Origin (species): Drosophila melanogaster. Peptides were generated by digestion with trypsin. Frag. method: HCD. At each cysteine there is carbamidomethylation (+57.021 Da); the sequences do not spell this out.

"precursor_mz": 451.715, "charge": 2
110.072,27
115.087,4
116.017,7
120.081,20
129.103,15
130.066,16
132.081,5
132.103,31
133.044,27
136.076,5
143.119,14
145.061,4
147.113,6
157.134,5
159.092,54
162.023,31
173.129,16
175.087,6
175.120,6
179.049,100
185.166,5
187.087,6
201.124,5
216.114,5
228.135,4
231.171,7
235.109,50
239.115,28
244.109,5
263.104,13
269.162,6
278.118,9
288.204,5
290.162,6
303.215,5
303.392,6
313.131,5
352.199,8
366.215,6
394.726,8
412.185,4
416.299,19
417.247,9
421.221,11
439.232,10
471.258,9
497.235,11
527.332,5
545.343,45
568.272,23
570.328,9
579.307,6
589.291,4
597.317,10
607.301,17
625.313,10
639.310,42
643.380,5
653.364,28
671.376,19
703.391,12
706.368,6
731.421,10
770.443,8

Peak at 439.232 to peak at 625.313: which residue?
Delta = 186.081; match: tryptophan (W) (residue mass 186.079).

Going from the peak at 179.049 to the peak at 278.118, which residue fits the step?
The two peaks differ by 99.069; this matches valine (V), residue mass 99.068.

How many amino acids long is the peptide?
Its length is 7 residues.

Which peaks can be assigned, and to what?
179.049  y1
278.118  y2
239.115  b2
352.199  b3
439.232  b4
625.313  b5
421.221  b4-H2O
607.301  b5-H2O
706.368  b6-H2O
597.317  a5
110.072  H immonium
133.044  C(cam) immonium
159.092  W immonium

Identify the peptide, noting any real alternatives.
HTLSWVC
Posterior probability: 95%

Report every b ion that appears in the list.
b2, b3, b4 and b5.

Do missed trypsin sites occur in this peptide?
Missed sites: 0.

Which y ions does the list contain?
y1 and y2.